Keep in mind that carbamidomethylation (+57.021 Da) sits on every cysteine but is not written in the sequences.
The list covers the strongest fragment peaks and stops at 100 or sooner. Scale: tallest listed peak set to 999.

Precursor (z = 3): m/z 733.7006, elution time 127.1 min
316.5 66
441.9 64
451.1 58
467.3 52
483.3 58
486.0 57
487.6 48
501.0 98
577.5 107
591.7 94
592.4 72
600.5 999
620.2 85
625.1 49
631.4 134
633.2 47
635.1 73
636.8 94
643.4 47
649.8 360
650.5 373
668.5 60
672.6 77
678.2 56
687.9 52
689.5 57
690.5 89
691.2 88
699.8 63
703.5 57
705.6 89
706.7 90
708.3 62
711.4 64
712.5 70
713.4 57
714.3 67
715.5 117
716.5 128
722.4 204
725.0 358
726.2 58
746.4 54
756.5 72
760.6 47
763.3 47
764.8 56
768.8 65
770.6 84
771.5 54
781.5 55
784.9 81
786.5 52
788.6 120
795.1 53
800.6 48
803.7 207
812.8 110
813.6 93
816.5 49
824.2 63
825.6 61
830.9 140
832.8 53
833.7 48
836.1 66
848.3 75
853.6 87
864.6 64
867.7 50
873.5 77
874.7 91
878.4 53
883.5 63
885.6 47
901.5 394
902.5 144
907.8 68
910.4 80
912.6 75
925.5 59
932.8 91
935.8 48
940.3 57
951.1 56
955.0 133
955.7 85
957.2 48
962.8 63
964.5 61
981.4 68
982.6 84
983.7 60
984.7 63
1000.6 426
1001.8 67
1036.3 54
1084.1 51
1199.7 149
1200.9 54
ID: MAEDIDLIVPEVNEPTFTR[+10.0083]
Assignment confidence: 0.85
Not ruled out: something else (0.15)
Molecular formula: C90[13C]6H153N19[15N]4O33S
Calculated monoisotopic mass: 2198.0805 Da
Matched intensity: 35%
Cleavages seen: 6 of 18
Protein match: Aspartate-semialdehyde dehydrogenase (asd, A0A0H3KGC8)
Location: 100-118
Organism: Staphylococcus aureus
Neutral mass: 2198.080 Da
Stretches of unproven order: M1-L7, P10-V12, P15-R19
Fragment ions: 600.5 is y10++ | 1000.6 is b9 | 901.5 is b8 | 649.8 is y11++ | 1199.7 is y10 | 902.5 is b8 13C | 631.4 is y5 | 788.6 is b7 | 501.0 is b9++ | 874.7 is y7 | 706.7 is y12++ | 982.6 is b9-H2O | 784.9 is b14++ | 1001.8 is b9 13C | 883.5 is b8-H2O | 983.7 is b9-H2O 13C | 1200.9 is y10 13C | 760.6 is y6

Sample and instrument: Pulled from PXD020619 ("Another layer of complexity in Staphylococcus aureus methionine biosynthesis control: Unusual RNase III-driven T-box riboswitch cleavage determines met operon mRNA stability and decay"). Sample: Staphylococcus aureus subsp. aureus str. Newman. The study examines how a T-box riboswitch and RNase III/RNase J-mediated RNA decay control the methionine biosynthesis operon metICFE-mdh in Staphylococcus aureus. For proteomics, bacteria grown in chemically defined medium without methionine were given methionine and sampled over time, both for label-free protein quantification and for protein half-life determination by a SILAC-style heavy/light arginine and lysine medium switch. Digestion enzyme: trypsin. Peptides were fragmented with CID. Fragment masses are of low resolution, good to about 0.5 m/z.